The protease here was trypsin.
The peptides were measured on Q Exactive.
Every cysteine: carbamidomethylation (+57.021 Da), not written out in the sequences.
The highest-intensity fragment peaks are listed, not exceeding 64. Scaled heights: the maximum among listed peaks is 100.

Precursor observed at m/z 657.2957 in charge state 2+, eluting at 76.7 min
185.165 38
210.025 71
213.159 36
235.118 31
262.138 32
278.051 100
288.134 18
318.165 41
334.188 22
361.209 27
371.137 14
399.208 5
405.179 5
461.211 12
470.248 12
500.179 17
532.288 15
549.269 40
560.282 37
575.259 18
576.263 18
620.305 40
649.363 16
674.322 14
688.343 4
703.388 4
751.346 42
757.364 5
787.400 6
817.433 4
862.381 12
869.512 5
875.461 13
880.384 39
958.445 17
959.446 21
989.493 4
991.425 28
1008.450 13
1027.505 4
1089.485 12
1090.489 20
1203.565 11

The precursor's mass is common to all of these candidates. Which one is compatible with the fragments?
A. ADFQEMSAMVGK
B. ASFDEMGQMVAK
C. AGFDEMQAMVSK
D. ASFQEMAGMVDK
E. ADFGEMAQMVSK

(D)
b and y ion matches: 0 for A, 1 for B, 0 for C, 7 for D and 0 for E.

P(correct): 0.99
What each peak is: 262.14 y2 | 361.21 y3 | 549.27 y5 | 620.31 y6 | 751.35 y7 | 880.38 y8 | 1008.45 y9 | 862.38 y8-H2O | 991.43 y9-NH3 | 288.13 b3-H2O